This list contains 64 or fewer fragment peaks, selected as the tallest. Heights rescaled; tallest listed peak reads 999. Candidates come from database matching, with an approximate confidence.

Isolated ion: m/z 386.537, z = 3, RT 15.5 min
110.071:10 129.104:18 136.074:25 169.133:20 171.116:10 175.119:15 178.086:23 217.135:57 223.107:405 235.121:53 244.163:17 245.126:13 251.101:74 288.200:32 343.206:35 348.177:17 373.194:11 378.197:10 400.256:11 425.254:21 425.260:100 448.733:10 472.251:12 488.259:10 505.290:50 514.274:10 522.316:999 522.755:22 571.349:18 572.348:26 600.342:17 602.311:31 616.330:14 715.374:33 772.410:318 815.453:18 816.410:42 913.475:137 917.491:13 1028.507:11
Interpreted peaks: y1+ +R at 175.119, y3+ +PA at 343.206, y4+ +E at 472.251, y5+ +K at 600.342, y6+ +D at 715.374, y7+ +T at 816.410, y8+ +P at 913.475, y9++ +M at 522.755, b2+ +IM at 245.126, y8-NH3++ at 448.733, a2+ at 217.135
Top candidate: IMPTDKEPAR
How sure: 0.90
Modifications: none
Elemental formula: C49H84N14O16S
Calculated mass: 1156.5910 Da
Matched intensity: 14%
Backbone bonds with an ion: 8 of 9
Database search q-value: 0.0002
Order taken from the database: P8-A9

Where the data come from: Proteolysis was carried out with trypsin.